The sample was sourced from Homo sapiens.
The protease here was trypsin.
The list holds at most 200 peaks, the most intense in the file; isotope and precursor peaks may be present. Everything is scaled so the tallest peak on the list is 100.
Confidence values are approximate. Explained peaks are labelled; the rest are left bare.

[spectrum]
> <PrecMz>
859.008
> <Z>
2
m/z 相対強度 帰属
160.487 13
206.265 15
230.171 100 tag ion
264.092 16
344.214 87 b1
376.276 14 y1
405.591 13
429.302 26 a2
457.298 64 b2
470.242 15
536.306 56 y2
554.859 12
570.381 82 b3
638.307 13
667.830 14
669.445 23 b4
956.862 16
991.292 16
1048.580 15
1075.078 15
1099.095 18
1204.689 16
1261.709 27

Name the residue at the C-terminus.
Lysine, symbol K.

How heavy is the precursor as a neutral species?
Subtract 1.00728 from the m/z and multiply the result by 2: 1716.001 Da.

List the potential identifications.
[TMT6plex]-NILVGENLVC[Carbamidomethyl]K[TMT6plex]
Confidence: firm, 99%

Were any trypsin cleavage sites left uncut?
No.